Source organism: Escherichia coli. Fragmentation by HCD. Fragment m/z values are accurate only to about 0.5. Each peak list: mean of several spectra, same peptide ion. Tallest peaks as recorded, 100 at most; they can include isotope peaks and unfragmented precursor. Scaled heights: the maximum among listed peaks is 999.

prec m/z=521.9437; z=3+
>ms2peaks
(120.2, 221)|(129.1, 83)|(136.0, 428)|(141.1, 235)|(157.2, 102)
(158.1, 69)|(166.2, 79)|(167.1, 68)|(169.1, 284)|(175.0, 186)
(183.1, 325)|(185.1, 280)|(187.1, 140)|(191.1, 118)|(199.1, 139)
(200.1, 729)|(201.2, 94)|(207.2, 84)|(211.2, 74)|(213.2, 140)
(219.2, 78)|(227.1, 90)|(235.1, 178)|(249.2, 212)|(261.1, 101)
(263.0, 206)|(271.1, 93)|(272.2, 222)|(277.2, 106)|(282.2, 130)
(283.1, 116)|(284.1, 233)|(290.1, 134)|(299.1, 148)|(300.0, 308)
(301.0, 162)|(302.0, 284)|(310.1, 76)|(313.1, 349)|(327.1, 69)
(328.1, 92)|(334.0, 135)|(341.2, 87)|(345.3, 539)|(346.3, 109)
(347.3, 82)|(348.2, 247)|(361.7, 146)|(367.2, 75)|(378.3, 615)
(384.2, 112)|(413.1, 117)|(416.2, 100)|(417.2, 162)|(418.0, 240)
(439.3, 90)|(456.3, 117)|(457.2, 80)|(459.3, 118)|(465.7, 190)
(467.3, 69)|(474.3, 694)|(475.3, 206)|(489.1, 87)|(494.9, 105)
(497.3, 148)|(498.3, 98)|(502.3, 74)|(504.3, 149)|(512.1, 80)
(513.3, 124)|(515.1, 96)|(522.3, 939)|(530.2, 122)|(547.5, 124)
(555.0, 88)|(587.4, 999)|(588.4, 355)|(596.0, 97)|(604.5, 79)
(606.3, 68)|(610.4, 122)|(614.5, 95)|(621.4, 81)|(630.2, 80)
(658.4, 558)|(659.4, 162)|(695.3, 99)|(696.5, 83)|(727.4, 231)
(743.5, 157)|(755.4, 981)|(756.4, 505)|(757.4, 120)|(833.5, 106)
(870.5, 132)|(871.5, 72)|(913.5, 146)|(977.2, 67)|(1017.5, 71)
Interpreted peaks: 175.0 y1 +R; 345.3 y3 +GL; 474.3 y4 +E; 587.4 y5 +L; 658.4 y6 +A; 755.4 y7 +P; 378.3 y7^2; 870.5 y8 +D; 1017.5 y9 +F; 200.1 b2 +AQ; 313.1 b3 +L; 489.1 b9^2; 610.4 b11^2 +LE; 695.3 b13^2 +GL; 456.3 y4-H2O; 530.2 b5-NH3; 120.2 Imm-F; 136.0 Imm-Y; 475.3 y4 isotope; 588.4 y5 isotope; 659.4 y6 isotope; 756.4 y7 isotope; 871.5 y8 isotope
Assignment: AQLYAFDPALEGLR, probability 0.99
Chemical formula: C72H110N18O21
Theoretical neutral mass: 1562.8093 Da
Order not fixed by the main ion series: A1-Q2, Y4-A5, G12-L13